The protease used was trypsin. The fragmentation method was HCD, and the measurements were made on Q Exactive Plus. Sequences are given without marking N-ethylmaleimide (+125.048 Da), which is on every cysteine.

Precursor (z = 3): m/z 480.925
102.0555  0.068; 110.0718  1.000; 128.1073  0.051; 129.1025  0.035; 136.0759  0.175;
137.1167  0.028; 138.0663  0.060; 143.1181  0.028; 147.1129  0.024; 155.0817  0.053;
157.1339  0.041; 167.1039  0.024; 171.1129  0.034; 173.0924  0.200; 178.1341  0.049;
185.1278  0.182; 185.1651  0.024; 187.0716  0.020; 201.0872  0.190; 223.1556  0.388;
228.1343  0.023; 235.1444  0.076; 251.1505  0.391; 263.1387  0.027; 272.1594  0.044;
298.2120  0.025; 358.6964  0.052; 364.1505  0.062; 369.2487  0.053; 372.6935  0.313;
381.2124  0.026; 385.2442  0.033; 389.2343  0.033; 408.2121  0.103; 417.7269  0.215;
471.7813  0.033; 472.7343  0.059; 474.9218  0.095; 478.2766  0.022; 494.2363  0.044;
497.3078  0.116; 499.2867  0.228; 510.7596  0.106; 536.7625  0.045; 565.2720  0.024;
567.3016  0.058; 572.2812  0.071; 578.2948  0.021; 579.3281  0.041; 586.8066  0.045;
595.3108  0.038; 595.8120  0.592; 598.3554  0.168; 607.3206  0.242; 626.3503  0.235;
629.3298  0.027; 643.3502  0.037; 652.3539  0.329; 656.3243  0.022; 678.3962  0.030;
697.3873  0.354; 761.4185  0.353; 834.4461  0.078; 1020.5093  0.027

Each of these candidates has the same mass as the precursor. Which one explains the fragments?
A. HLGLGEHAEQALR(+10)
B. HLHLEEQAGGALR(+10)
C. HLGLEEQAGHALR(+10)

A

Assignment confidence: 99%
Ions assigned: y1 185.13 | y2 298.21 | y3 369.25 | y4 497.31 | y5 626.35 | y6 697.39 | y7 834.45 | y7^2 417.73 | y9 1020.51 | y9^2 510.76 | y10^2 567.30 | y11^2 595.81 | y12^2 652.35 | b2 251.15 | b5 478.28 | b6 607.32 | b7^2 372.69 | b8^2 408.21 | b9^2 472.73 | b10^2 536.76 | b11^2 572.28 | y11-H2O^2 586.81 | y12-H2O^2 643.35 | a2 223.16 | a6 579.33 | precursor-H2O^3 474.92 | int LG-CO 143.12 | int LG 171.11 | int AE-CO 173.09 | int GE 187.07 | int AE 201.09 | int GLG 228.13 | Imm-E 102.06 | Imm-H 110.07